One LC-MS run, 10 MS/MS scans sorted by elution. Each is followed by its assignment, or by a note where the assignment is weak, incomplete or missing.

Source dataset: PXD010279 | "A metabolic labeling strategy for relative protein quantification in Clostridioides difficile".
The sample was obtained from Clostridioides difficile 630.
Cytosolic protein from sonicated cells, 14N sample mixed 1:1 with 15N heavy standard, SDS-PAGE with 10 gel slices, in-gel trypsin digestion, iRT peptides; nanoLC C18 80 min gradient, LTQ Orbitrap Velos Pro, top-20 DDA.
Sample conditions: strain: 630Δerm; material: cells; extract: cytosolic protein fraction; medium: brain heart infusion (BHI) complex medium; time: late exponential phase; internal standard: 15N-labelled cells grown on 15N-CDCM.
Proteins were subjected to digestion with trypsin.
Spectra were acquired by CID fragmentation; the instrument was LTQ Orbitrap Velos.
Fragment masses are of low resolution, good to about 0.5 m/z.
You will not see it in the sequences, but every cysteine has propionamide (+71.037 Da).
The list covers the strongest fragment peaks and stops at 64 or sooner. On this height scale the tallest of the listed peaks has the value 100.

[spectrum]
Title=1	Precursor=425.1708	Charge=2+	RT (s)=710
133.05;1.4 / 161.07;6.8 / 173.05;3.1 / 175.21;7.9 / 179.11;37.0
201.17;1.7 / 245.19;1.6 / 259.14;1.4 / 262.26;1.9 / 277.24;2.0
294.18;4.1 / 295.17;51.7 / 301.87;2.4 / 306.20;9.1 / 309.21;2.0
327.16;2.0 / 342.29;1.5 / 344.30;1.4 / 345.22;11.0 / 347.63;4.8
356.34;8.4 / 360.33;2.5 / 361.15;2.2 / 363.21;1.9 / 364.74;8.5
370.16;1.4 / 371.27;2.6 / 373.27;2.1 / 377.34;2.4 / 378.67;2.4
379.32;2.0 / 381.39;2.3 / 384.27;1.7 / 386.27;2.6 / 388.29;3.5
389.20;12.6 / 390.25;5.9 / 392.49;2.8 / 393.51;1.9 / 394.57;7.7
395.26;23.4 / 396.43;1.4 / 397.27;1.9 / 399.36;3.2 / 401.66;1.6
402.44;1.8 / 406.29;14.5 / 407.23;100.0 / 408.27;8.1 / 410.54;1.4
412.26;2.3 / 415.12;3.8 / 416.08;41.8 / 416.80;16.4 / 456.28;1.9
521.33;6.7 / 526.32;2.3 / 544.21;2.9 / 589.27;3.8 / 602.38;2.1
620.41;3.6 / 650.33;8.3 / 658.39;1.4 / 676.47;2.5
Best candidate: unidentified

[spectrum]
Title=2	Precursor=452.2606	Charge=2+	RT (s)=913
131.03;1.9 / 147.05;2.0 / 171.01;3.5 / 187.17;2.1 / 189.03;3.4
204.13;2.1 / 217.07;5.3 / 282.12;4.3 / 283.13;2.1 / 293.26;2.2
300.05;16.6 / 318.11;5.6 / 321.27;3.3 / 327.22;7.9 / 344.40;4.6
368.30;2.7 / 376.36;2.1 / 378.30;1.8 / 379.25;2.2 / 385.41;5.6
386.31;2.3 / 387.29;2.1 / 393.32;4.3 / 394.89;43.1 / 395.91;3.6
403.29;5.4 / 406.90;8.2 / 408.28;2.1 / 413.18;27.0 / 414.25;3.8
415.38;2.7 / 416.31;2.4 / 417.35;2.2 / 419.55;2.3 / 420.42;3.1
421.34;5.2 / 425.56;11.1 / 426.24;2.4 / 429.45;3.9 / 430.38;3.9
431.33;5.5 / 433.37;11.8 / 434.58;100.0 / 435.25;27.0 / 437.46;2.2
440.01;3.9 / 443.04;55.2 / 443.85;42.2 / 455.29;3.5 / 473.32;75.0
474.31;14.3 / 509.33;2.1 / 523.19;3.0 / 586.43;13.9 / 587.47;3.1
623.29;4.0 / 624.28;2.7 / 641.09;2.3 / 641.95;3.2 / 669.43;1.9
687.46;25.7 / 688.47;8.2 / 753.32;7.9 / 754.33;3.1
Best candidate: ESTINLVK (more likely than not)
Ion assignments: y1 at 147.05; a2 at 189.03; b2 at 217.07; b3-H2O at 300.05; b3 at 318.11; b4-H2O at 413.18; b4-H2O isotope at 414.25; b4 at 431.33; precursor-H2O^2 at 443.04; y4 at 473.32; y4 isotope at 474.31; y5 at 586.43; y5 isotope at 587.47; y6-H2O at 669.43; y6 at 687.46; y6 isotope at 688.47

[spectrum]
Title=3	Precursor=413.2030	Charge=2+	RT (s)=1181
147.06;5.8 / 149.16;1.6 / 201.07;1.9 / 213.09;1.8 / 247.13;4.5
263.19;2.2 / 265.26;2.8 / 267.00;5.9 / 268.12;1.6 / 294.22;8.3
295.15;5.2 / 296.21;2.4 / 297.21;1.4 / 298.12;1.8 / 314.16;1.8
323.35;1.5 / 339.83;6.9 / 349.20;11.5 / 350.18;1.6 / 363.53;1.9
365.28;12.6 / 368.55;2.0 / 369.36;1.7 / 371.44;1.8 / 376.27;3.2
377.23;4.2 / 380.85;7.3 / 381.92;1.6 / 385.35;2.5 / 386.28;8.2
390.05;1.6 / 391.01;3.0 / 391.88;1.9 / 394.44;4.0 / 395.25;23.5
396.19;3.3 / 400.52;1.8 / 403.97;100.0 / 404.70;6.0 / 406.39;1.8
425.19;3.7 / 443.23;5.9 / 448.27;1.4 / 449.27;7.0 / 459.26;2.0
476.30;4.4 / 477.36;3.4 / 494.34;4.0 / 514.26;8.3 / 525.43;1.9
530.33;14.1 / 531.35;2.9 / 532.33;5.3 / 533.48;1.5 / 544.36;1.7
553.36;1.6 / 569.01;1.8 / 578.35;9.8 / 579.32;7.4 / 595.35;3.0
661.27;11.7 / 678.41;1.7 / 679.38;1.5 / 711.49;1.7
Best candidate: ETTEAFK (highly likely)
Ion assignments: y1 at 147.06; y2 at 294.22; y3 at 365.28; precursor-H2O^2 at 403.97; b4-H2O at 443.23; y4-H2O at 476.30; y4 at 494.34; b5-H2O at 514.26; b5 at 532.33; b5 isotope at 533.48; y5-NH3 at 578.35; y5 at 595.35; b6-H2O at 661.27

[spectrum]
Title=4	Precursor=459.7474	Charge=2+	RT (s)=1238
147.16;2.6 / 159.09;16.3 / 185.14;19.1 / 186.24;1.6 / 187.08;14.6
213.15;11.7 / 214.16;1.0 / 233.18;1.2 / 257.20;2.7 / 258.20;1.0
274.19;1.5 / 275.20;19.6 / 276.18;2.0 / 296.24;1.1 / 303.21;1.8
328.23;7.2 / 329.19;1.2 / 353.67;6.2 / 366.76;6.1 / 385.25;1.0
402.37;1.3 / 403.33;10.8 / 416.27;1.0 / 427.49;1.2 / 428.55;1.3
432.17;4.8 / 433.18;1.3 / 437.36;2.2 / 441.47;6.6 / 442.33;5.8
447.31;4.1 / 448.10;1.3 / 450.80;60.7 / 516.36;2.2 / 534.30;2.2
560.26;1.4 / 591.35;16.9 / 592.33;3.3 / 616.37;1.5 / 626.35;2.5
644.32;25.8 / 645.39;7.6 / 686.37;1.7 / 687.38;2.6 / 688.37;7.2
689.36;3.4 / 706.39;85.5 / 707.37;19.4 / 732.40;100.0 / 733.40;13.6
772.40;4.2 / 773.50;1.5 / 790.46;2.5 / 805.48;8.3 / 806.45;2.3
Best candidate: DAEEAKKK (more likely than not)
Ion assignments: y1 at 147.16; a2 at 159.09; b2 at 187.08; y2-H2O at 257.20; y2 at 275.20; y6^2 at 366.76; y3 at 403.33; precursor-H2O^2 at 450.80; b6-H2O at 626.35; b6 at 644.32; b6 isotope at 645.39; y6 at 732.40; y6 isotope at 733.40; b7 at 772.40; b7 isotope at 773.50

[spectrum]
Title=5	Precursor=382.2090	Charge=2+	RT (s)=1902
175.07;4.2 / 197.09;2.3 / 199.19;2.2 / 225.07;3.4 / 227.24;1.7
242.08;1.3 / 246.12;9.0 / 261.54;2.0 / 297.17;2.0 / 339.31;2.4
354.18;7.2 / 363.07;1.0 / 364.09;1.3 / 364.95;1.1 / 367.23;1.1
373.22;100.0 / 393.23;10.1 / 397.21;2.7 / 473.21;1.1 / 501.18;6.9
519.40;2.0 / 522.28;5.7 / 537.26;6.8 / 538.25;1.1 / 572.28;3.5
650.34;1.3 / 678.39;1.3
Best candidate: IGANFNK (more likely than not)
Ion assignments: b4-NH3 at 339.31; precursor-H2O^2 at 373.22; y4 at 522.28

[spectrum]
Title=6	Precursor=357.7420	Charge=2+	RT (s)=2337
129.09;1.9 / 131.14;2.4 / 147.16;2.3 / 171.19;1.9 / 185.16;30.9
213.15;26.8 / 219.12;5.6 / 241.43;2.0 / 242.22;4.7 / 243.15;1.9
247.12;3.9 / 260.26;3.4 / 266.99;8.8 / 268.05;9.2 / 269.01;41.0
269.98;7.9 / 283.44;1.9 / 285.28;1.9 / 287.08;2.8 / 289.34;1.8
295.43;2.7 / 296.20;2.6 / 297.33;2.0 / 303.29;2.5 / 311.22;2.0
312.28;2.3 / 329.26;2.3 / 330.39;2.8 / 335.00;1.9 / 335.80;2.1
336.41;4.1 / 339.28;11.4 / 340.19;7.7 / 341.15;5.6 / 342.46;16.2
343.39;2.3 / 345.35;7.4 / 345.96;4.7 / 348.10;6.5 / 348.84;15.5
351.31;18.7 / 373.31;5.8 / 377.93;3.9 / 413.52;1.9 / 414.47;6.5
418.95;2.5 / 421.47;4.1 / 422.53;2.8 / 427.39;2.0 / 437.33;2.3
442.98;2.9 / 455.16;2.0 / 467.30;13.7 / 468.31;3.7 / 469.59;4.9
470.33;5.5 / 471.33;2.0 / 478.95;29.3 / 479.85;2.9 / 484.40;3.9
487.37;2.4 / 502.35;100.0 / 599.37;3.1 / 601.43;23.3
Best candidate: not identified

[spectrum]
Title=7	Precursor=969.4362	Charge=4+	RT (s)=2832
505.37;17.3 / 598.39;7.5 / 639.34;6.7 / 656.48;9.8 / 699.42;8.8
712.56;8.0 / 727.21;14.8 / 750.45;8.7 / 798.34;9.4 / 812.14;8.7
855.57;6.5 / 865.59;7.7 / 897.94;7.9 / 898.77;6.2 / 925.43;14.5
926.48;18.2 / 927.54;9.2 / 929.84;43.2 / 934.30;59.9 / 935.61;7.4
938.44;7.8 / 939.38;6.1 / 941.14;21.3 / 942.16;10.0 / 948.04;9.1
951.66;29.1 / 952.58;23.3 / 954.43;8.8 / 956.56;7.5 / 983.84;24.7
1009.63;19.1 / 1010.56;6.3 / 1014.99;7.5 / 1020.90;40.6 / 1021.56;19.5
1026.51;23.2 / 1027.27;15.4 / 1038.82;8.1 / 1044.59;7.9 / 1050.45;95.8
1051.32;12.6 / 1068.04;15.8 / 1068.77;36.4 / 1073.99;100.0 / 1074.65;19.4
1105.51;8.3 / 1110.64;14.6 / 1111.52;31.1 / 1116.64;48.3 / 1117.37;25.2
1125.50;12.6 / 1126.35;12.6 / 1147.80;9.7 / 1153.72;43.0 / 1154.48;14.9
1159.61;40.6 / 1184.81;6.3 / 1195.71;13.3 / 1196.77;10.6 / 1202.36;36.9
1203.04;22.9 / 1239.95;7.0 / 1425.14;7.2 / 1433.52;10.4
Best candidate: no peptide assigned

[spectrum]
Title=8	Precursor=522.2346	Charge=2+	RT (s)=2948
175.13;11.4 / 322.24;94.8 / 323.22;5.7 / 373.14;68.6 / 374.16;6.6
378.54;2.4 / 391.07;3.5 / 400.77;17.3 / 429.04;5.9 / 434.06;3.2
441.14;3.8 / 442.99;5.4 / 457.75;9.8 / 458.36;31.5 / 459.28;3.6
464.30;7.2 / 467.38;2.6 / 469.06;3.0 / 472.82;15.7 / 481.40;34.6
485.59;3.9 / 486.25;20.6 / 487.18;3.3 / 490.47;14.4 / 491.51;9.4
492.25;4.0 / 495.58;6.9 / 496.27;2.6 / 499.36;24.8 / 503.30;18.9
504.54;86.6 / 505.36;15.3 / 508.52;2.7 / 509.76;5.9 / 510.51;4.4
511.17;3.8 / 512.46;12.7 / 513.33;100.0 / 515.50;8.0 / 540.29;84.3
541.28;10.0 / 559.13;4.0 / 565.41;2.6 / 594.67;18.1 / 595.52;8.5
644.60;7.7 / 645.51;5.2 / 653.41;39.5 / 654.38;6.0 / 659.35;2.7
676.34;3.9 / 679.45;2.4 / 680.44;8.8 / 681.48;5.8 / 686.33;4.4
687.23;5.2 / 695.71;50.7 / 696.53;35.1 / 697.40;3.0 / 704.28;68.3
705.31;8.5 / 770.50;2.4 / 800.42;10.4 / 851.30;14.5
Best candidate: no confident match

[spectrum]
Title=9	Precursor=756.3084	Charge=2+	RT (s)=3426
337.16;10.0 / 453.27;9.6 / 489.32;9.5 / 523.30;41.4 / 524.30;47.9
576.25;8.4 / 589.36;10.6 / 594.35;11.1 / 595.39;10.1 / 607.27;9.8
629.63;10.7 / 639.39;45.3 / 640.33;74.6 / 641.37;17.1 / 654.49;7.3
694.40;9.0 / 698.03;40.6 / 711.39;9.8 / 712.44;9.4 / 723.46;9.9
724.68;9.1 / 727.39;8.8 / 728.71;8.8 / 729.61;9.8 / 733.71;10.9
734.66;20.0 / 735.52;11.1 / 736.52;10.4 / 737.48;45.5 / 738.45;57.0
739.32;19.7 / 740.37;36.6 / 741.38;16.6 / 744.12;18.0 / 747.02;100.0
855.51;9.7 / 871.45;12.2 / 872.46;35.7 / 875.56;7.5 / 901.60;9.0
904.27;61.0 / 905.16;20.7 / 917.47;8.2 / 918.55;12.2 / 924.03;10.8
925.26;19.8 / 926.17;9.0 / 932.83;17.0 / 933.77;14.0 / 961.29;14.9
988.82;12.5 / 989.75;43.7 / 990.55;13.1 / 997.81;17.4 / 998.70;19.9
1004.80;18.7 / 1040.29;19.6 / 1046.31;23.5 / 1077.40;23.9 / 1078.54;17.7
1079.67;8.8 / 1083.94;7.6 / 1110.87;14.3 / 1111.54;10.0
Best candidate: unknown

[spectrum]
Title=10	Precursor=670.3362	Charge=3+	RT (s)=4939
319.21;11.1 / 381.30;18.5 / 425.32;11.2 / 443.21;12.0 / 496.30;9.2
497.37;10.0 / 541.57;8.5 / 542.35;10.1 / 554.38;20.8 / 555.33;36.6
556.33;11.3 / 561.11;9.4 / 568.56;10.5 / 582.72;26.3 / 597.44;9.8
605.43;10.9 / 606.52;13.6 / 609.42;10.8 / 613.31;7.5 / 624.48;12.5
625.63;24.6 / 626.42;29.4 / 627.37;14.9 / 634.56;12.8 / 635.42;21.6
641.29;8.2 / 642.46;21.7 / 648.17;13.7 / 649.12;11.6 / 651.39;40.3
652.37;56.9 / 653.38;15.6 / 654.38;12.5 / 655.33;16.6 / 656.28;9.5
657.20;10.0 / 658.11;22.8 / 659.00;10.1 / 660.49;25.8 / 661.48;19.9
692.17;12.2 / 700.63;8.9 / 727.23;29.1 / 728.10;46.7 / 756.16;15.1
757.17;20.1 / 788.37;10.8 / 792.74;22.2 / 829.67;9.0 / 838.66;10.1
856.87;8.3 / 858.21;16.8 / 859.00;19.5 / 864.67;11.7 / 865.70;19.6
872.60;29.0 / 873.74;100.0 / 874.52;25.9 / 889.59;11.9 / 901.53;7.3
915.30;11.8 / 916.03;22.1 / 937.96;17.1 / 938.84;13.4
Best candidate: unassigned